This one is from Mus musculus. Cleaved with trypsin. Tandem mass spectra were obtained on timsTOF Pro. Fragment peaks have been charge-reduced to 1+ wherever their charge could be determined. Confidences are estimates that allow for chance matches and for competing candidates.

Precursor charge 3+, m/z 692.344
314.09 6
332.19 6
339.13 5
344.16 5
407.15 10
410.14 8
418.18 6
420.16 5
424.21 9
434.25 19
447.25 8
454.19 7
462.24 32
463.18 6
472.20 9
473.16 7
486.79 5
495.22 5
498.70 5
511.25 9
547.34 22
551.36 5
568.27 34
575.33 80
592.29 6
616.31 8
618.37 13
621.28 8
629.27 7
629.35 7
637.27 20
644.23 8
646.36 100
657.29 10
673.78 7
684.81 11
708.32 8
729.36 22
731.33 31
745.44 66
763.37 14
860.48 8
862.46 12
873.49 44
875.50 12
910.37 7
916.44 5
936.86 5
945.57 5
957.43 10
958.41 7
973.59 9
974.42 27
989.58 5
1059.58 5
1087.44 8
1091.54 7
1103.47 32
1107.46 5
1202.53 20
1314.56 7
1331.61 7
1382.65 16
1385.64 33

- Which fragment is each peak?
  y3+ +YNK 424.21
y4+ +S 511.25
y5+ +G 568.27
y6+ +Y 731.33
y8+ +NE 974.42
y9+ +E 1103.47
y10+ +V 1202.53
b5+ 462.24
b6+ +I 575.33
b7+ +A 646.36
b8+ +V 745.44
b9+ +Q 873.49
b10++ +V 486.79
y11-NH3++ 657.29
a6+ 547.34
a7+ 618.37
int. NEY 407.15
int. VENE 472.20

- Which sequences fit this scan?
  HGGPIIAVQVENEYGSYNK
Certainty: 99%
Other contenders: none found

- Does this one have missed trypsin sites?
  There are none.

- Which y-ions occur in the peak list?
  y3, y4, y5, y6, y8, y9 and y10.

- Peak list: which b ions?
  b5, b6, b7, b8, b9 and b10.

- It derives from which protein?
  Beta-galactosidase-1-like protein 2 (Glb1l2, Q3UPY5), residues 189 to 207.